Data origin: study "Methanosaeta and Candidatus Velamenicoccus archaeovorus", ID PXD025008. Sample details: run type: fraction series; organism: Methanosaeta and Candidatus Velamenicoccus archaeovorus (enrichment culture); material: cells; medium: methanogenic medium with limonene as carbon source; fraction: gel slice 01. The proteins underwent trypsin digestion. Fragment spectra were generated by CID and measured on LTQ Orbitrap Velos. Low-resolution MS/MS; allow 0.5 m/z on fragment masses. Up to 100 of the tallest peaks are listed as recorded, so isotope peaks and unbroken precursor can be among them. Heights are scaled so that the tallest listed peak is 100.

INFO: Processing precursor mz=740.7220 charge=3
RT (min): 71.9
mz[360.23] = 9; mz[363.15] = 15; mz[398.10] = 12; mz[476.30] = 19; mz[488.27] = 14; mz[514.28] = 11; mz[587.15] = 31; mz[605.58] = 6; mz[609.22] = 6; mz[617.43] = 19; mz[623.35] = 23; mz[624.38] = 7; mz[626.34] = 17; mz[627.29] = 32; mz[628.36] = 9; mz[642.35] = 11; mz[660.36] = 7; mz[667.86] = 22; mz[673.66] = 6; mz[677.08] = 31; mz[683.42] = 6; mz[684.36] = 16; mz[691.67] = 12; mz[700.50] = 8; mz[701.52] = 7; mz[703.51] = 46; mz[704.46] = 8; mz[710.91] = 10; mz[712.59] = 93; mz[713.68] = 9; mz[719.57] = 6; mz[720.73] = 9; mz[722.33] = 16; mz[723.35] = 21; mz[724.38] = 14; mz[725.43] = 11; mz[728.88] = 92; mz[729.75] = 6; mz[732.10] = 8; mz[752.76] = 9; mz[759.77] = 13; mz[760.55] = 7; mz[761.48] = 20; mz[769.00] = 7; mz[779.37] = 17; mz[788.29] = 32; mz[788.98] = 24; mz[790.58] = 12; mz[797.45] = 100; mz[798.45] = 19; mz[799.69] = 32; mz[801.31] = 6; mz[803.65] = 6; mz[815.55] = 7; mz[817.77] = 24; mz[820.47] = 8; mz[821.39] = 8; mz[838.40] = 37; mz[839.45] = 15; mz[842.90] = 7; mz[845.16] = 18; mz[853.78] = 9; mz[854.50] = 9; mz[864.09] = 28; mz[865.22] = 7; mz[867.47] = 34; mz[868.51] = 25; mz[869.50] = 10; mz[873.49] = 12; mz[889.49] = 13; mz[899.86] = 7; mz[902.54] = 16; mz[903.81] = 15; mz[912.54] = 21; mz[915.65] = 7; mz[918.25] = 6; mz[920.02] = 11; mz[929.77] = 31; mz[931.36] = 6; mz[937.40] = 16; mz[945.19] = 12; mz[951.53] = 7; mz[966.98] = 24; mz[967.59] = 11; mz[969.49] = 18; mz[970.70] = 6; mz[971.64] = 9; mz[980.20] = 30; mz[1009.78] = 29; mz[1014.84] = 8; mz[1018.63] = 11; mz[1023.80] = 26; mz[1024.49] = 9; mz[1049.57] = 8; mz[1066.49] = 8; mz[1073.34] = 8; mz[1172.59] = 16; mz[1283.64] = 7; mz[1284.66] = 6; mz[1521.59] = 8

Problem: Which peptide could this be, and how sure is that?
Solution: IAEEALGLATGQEVNTFLTSR
Match probability: 99%

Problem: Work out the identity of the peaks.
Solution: y(3) at 363.15 | y(4) at 476.30 | b(5) at 514.28 | b(6)-H2O at 609.22 | y(11)-H2O 2+ at 617.43 | y(5) at 623.35 | y(5) isotope at 624.38 | y(11) 2+ at 626.34 | b(6) at 627.29 | b(6) isotope at 628.36 | b(13) 2+ at 642.35 | y(12) 2+ at 677.08 | b(7) at 684.36 | y(13)-H2O 2+ at 703.51 | y(13) 2+ at 712.59 | y(6) at 724.38 | y(14) 2+ at 769.00 | b(16)-H2O 2+ at 790.58 | b(8) or y(15) 2+ at 797.45 | b(16) 2+ at 799.69 | y(7)-H2O at 820.47 | y(7) at 838.40 | y(7) isotope at 839.45 | b(17)-H2O 2+ at 864.09 | y(17) 2+ at 889.49 | b(18) 2+ at 929.77 | y(8) at 937.40 | b(10)-H2O at 951.53 | b(10) at 969.49 | b(19) 2+ at 980.20 | y(19) 2+ at 1018.63 | b(20) 2+ at 1023.80 | y(9)-NH3 at 1049.57 | y(9) at 1066.49 | b(13) at 1283.64 | b(13) isotope at 1284.66

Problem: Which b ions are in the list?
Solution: b5, b6, b7, b10, b13, b16, b18, b19 and b20.

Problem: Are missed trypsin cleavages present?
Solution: No.

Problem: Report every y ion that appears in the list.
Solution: y3, y4, y5, y6, y7, y8, y9, y11, y12, y13, y14, y17 and y19.

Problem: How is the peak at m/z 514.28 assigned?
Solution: m/z 514.28 represents b(5), namely the first 5 residues (IAEEA), charge 1+.